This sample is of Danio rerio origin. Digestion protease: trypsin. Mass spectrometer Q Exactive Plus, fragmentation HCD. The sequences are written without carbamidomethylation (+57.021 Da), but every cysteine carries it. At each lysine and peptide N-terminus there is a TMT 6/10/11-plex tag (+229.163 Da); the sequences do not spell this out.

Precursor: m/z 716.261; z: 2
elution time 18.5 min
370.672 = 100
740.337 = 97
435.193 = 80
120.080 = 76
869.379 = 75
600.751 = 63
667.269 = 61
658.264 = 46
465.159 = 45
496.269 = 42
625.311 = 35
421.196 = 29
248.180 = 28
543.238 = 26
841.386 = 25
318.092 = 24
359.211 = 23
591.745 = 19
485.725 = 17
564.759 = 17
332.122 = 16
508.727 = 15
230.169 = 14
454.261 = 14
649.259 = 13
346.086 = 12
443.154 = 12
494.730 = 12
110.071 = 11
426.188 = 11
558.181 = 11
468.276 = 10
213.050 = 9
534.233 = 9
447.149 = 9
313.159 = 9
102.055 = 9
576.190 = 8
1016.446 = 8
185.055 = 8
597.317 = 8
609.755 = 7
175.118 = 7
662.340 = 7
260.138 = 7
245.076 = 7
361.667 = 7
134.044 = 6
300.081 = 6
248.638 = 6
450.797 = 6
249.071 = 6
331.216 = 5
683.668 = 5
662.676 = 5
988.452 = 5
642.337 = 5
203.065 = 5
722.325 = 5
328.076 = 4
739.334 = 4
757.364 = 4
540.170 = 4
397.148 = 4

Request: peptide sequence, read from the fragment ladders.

The neutral mass of the precursor (m/z 716.261, 2+) is 1430.507 Da.

We read the b series from the N-terminus, starting from a proton (1.007):
b1 359.211: +358.204 = E with the terminal +229.16
b2 496.269: +137.058 = H
b3 625.311: +129.042 = E
b4 740.337: +115.026 = D
b5 869.379: +129.042 = E
b6 1016.446: +147.067 = F
Last b ion to MH+ minus water: 397.06 = an unread stretch

Result: EHEDEF<gap 397.06>, incomplete where a mass is shown.

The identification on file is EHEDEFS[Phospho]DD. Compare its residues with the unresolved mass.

- S[Phospho]DD: calculated 397.052, observed 397.06
The whole peptide comes to 1430.508 Da, against 1430.507 measured.

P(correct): 99%
Fragment assignments: imm E 102.055, imm H 110.071, imm F 120.080, y_1 134.044, intact tag 230.169, int ED 245.076, y_2 249.071, y_3-H3PO4 318.092, a_1 331.216, b_1 359.211, b_4-H2O^2 361.667, b_4^2 370.672, b_5-H2O^2 426.188, b_5^2 435.193, y_4-H3PO4 465.159, a_2 468.276, b_2 496.269, b_6^2 508.727, b_7-H3PO4^2 543.238, a_3 597.317, b_8-H3PO4^2 600.751, b_3 625.311, parent-H3PO4^2 667.269, b_4-H2O 722.325, b_4 740.337, a_5 841.386, b_5 869.379, a_6 988.452, b_6 1016.446